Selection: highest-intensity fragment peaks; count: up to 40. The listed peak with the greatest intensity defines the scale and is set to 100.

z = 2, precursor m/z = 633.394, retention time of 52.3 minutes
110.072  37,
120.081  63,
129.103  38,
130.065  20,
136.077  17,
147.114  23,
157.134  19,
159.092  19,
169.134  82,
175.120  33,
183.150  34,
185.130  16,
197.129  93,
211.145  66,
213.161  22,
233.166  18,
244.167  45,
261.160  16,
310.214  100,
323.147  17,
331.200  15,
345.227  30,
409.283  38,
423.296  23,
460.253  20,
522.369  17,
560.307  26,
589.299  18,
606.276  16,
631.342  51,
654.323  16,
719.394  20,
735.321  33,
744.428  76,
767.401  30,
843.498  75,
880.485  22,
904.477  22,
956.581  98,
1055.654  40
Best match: IPVLVLATAGSPK
Match confidence: 99%
Modified residues: none | Bond coverage: 9 of 12 | Neutral mass: 1264.773 Da | Order not fixed by the main ion series: I1-P2, T8-G10
Fragment matches:
- 310.214: b(3)
- 956.581: y(10)
- 197.129: internal-PV
- 169.134: internal-PV-CO
- 744.428: y(8)
- 843.498: y(9)
- 211.145: b(2)
- 631.342: y(7)
- 244.167: y(2)
- 1055.654: y(11)
- 129.103: y(1)-H2O
- 409.283: internal-PVLV
- 183.150: a(2)
- 560.307: y(6)
- 423.296: b(4)
- 147.114: y(1)
- 213.161: internal-VL
- 157.134: internal-LA-CO
- 522.369: b(5)
- 185.130: internal-LA
- 331.200: y(3)

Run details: Proteolysis was carried out with trypsin. Fragmentation method: HCD.